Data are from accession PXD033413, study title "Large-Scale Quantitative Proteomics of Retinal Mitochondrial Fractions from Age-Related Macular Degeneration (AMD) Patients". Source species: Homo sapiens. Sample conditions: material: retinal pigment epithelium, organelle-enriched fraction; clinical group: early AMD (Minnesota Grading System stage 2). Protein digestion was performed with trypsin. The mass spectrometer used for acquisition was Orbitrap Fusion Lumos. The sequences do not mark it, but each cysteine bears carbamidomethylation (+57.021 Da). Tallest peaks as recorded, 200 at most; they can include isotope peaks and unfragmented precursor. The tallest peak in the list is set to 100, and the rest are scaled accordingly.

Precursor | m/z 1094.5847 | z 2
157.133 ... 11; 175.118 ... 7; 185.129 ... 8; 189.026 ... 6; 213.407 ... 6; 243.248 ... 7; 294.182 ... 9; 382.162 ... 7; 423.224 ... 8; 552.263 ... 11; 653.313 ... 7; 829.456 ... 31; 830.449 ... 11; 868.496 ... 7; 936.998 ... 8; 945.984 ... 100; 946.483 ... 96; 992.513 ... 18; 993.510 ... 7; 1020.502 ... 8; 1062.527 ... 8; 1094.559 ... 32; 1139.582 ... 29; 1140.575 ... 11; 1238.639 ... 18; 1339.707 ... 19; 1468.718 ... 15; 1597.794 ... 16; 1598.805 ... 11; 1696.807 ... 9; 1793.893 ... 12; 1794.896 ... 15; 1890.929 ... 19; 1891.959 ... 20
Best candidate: ALIPPVEETVFYPSPYPIR 99%
Modifications: none; Formula: C106H158N22O28; Precursor error: -3.1 ppm; Matched intensity: 78%; Source protein: Presenilin-associated rhomboid-like protein, mitochondrial (PARL, Q9H300); Protein positions: 78-96; Species: Homo sapiens; Termini: one end was not made by the enzyme; Residues the ladder does not order: A1-L2, P5-V6, P13-I18
Peaks accounted for: 157.133 -> a_2, 175.118 -> y_1, 185.129 -> b_2, 294.182 -> internal PPV, 423.224 -> internal PPVE, 552.263 -> internal PPVEE, 653.313 -> internal PPVEET, 829.456 -> y_7, 936.998 -> y_16-H2O++, 945.984 -> y_16++, 946.483 -> y_16++ 13C, 992.513 -> y_8, 993.510 -> y_8 13C, 1139.582 -> y_9, 1238.639 -> y_10, 1339.707 -> y_11, 1468.718 -> y_12, 1597.794 -> y_13, 1598.805 -> y_13 13C, 1793.893 -> y_15, 1794.896 -> y_15 13C, 1890.929 -> y_16